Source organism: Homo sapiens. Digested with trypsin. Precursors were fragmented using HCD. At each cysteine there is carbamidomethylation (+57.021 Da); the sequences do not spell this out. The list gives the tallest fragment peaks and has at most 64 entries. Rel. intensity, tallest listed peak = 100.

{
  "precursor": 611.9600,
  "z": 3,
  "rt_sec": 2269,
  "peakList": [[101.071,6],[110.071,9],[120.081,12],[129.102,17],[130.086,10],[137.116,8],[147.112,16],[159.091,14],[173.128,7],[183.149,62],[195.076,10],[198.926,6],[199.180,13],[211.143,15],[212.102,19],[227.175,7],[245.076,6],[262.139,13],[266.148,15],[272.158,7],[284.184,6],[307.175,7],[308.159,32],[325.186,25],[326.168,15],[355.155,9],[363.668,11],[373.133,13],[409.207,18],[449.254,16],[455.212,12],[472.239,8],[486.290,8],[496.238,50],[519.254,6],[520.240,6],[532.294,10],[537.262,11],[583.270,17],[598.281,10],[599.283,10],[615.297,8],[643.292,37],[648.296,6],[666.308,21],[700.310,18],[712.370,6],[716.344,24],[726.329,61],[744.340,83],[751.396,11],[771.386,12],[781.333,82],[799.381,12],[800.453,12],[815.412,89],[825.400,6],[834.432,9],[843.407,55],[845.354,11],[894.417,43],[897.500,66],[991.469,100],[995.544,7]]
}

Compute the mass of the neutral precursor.
1832.858 Da, calculated as (m/z − 1.00728) × 3.

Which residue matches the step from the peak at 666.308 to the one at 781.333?
Difference 115.025, in line with aspartate (D) (residue mass 115.027).

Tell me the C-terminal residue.
That is lysine (K).

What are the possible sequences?
WRNGETVPIDEQFDK [very strong]

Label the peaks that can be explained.
- 147.112: y1
- 262.139: y2
- 409.207: y3
- 537.262: y4
- 666.308: y5
- 781.333: y6
- 894.417: y7
- 991.469: y8
- 496.238: y8²⁺
- 643.292: b5
- 744.340: b6
- 843.407: b7
- 129.102: y1-H2O
- 130.086: y1-NH3
- 519.254: y4-H2O
- 520.240: y4-NH3
- 648.296: y5-H2O
- 726.329: b6-H2O
- 363.668: b6-H2O²⁺
- 825.400: b7-H2O
- 615.297: a5
- 716.344: a6
- 815.412: a7
- 183.149: internal-PI-CO
- 211.143: internal-PI
- 245.076: internal-DE
- 326.168: internal-PID
- 373.133: internal-DEQ
- 455.212: internal-PIDE
- 583.270: internal-PIDEQ
- 101.071: immonium Q
- 120.081: immonium F
- 159.091: immonium W

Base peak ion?
At m/z 991.469: y8, corresponding to the last 8 residues (PIDEQFDK), charge 1+.

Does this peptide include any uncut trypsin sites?
Total missed: 1 (after R2).